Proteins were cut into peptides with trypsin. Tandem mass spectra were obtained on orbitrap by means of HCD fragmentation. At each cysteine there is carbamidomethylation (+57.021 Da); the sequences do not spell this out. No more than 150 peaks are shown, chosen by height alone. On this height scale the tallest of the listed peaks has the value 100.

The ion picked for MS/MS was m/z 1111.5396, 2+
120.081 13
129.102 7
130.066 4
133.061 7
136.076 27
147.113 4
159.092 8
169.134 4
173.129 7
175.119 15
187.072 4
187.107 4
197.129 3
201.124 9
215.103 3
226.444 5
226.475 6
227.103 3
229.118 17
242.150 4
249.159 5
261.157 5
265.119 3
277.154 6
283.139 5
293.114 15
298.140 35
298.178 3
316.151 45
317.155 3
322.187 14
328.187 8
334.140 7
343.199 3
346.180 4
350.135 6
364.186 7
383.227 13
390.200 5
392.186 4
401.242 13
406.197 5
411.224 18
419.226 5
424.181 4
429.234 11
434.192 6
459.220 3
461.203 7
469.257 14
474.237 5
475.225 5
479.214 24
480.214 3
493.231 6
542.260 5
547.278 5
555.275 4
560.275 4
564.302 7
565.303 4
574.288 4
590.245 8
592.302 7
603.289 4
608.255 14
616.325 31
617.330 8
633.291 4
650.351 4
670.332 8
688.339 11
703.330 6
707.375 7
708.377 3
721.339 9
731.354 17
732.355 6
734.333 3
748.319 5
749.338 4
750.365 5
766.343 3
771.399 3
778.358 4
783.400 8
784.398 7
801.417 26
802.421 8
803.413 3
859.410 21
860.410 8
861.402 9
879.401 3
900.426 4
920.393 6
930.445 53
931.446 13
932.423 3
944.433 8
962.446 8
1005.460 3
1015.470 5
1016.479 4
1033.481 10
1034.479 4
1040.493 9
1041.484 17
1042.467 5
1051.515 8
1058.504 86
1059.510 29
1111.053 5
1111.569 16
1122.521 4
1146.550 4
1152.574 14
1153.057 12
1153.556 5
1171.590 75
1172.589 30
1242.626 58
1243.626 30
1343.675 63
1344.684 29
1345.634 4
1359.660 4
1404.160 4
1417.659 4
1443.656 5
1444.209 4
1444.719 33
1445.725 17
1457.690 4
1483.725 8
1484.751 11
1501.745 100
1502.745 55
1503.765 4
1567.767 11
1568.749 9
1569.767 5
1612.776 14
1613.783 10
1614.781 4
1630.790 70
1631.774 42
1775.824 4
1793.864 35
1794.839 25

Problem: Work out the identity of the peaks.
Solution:
1501.745,y13+
1058.504,y8+
1171.590,y9+
1630.790,y14+
1343.675,y11+
1242.626,y10+
1502.745,y13+ iso1
930.445,y7+
316.151,b3+
298.140,b3-H2O+
1793.864,y15+
1444.719,y12+
616.325,y4+
1243.626,y10+ iso1
1172.589,y9+ iso1
1344.684,y11+ iso1
1059.510,y8+ iso1
136.076,immonium Y
479.214,DSLY internal
859.410,y6+
411.224,b4-H2O+
731.354,y5+
1445.725,y12+ iso1
229.118,b2+
1041.484,y8-NH3+
293.114,YE internal
175.119,y1+
1612.776,y14-H2O+
469.257,y3+
322.187,y2+
931.446,y7+ iso1
120.081,immonium F
401.242,a4+
429.234,b4+
1613.783,y14-H2O+ iso1
1033.481,b10-H2O+
861.402,b8-H2O+
1040.493,y8-H2O+
721.339,b6+
201.124,a2+
860.410,y6+ iso1
1483.725,y13-H2O+
962.446,b9-H2O+
617.330,y4+ iso1
564.302,a5+
364.186,SLY internal
592.302,b5+
350.135,YEG internal
732.355,y5+ iso1
703.330,b6-H2O+
493.231,SLYE internal
277.154,LY internal
406.197,LYE internal
249.159,LY-CO internal
750.365,a7+
1034.479,b10-H2O+ iso1
187.072,EG internal
565.303,a5+ iso1
574.288,b5-H2O+
1614.781,y14-H2O+ iso2
242.150,IQ internal
778.358,b7+
1775.824,y15-H2O+
480.214,DSLY internal iso1
879.401,b8+
265.119,YE-CO internal
317.155,b3+ iso1

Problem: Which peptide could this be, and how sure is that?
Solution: IDSLYEGTTAIQAQDFFFR, firm, 99%

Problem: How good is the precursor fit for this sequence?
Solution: theoretical_mz=1111.5419; error=-2.0 ppm.